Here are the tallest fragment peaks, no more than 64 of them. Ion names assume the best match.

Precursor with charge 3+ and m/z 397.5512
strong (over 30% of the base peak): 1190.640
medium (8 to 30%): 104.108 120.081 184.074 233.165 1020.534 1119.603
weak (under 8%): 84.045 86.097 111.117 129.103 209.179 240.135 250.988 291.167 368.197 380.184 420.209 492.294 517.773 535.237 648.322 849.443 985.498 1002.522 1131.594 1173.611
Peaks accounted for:
| m/z | ion |
|---|---|
| 492.294 | y4 |
| 517.773 | y8²⁺ |
| 1002.522 | b7 |
| 985.498 | b7-NH3 |
| 1190.640 | prec |
| 84.045 | immonium E-H2O |
| 120.081 | immonium F |
Likeliest peptide: REREQFRVA [probable, 90%]
Molecular formula: C50H83N19O15
Mass error: +0.1 ppm
Explained intensity: 49%
Bonds covered: 3 of 8
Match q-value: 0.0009
Species: Homo sapiens
Order taken from the database: E2-Q5, F6-R7, V8-A9

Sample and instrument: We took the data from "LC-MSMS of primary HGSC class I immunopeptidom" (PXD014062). The sample was prepared from Homo sapiens. Survey of the MHC class I immunopeptidome of primary high-grade serous ovarian cancer tumors to find tumor-specific antigens, including those from non-exonic and aberrantly expressed sequences. Each tumor was analysed separately, with some tumors injected twice; there are no treatment or control groups. The sample: material: ovarian tumor tissue; clinical group: high-grade serous ovarian carcinoma; extract: MHC class I immunoprecipitated peptides (W6/32). The peptides were analyzed without enzymatic digestion. Spectra from Q Exactive HF.